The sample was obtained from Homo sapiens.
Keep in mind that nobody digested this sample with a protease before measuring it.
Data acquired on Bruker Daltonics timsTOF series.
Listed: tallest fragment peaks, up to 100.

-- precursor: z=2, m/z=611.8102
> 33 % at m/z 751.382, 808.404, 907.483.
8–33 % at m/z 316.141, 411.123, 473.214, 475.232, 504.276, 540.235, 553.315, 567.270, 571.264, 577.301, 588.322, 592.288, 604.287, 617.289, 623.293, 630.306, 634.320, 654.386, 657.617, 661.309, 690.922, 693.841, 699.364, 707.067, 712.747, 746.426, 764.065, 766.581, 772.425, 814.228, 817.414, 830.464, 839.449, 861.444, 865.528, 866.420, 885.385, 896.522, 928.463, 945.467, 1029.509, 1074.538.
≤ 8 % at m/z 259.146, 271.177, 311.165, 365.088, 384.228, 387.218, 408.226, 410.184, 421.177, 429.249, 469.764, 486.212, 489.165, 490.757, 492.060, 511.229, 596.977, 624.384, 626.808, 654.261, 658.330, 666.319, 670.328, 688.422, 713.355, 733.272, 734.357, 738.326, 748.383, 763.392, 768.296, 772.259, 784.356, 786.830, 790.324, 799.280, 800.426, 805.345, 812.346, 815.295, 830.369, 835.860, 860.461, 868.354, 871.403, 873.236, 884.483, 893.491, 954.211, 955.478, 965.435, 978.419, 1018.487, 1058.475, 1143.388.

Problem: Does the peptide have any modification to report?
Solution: The answer is no.

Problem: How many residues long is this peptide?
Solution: Residues: 11.

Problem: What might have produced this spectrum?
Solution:
1. SEVVGYLGGRW | 99%

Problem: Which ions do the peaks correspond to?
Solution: 808.404 [y7]; 907.483 [y8]; 751.382 [y6]; 588.322 [y5]; 617.289 [b6-H2O]; 475.232 [y4]; 734.357 [y6-NH3]; 748.383 [b7]; 384.228 [int LGGR]

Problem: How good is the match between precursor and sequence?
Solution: theoretical_mz=611.8144; error=-6.8 ppm.

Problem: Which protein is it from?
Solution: MPN domain-containing protein (MPND, Q8N594), residues 291 to 301.